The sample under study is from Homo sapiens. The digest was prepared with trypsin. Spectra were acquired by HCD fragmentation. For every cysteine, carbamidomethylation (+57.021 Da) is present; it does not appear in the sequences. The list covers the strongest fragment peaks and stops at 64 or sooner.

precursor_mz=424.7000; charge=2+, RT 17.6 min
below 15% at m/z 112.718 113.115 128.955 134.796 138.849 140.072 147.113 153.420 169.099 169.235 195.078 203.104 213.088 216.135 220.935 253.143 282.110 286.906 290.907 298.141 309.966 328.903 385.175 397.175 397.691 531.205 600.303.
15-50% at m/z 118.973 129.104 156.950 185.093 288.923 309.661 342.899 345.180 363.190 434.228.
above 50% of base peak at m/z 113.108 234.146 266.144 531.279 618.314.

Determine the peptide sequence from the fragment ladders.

Precursor neutral mass is 847.385 Da (m/z 424.7000, charge state 2+).

The y-ion series, read from the C-terminus, with a start of 19.018 (water plus a proton):
y1 147.113: +128.095 = K
y2 234.146: +87.033 = S
y3 363.190: +129.044 = E
y4 434.228: +71.038 = A
y5 531.279: +97.051 = P
y6 618.314: +87.035 = S
From the last y ion to the whole peptide (MH+): 230.08 = a gap consistent with E + T

These steps get as far as [230.08 Da]SPAESK, leaving the gaps open.

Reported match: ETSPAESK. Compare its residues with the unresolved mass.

230.08 Da is ET, whose residues add up to 230.090.
Peptide mass: 847.392 Da (calculated).

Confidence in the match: high
Peak identities: y1-H2O 129.104; y1 147.113; internal PA 169.099; internal SP 185.093; a2 203.104; b2-H2O 213.088; y2-H2O 216.135; y2 234.146; y5²⁺ 266.144; internal PAE 298.141; y6²⁺ 309.661; y3-H2O 345.180; y3 363.190; internal SPAE 385.175; b4-H2O 397.175; y4 434.228; y5 531.279; y6-H2O 600.303; y6 618.314